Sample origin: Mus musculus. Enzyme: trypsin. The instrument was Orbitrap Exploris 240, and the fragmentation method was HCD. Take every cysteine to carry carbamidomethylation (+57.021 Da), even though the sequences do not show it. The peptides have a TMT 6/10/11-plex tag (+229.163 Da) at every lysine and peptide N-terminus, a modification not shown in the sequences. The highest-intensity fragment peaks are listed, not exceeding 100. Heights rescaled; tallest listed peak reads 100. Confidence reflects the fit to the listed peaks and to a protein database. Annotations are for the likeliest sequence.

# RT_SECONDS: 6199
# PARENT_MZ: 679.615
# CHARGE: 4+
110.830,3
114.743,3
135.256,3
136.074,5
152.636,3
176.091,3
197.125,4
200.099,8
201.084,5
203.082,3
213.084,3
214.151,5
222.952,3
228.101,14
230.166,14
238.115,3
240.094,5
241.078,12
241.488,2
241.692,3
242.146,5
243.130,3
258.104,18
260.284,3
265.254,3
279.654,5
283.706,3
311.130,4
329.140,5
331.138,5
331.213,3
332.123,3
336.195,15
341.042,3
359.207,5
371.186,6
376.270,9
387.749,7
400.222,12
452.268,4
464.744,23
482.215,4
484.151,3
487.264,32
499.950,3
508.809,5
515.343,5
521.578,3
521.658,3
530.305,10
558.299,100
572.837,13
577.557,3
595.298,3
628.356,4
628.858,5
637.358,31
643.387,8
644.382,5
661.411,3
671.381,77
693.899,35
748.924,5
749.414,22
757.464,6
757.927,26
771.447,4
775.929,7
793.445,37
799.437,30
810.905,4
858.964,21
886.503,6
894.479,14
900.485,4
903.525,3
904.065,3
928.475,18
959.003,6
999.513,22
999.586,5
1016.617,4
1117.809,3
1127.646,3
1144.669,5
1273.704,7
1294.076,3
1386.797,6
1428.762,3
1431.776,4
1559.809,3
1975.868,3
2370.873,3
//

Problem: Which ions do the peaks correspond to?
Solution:
558.299 b3
671.381 b4
793.445 y11++
693.899 y9++
487.264 b2
637.358 y8++
799.437 b5
757.927 y10++
749.414 y10-NH3++
999.513 b7
858.964 y12++
928.475 b6
258.104 int. QE
230.166 intact tag
894.479 y13++
572.837 y7++
530.305 a3
376.270 y1
643.387 a4
200.099 int. QA
387.749 y4++
1273.704 y8
757.464 y4-NH3
886.503 y5-NH3
959.003 y14++
1386.797 y9
371.186 int. LQE
748.924 y10-H2O++
644.382 y3-NH3
515.343 y2-NH3
628.858 y8-H2O++ iso1
999.586 y6-NH3
508.809 y6++
201.084 int. EA
329.140 int. QEA
1144.669 y7
359.207 b1
331.138 int. MAQ
214.151 int. LQ-CO
240.094 int. QE-H2O
242.146 int. LQ
311.130 int. QEA-H2O
628.356 y8-H2O++
452.268 y5++
771.447 a5
1016.617 y6
900.485 a6
903.525 y5
332.123 int. EAM
1127.646 y7-NH3
661.411 y3
203.082 int. AM
243.130 int. LE

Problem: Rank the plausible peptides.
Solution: EQALQEAMAQLEQLELERK
Match confidence: very high, 99%

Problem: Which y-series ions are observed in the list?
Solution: y1, y3, y4, y5, y6, y7, y8, y9, y10, y11, y12, y13 and y14.

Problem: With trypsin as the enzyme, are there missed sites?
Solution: Cleavage did not occur after R18; the total is 1.

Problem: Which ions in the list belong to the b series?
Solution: b1, b2, b3, b4, b5, b6 and b7.

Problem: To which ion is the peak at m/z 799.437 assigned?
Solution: Identity of m/z 799.437: b5 - the first 5 residues (EQALQ), charge 1+.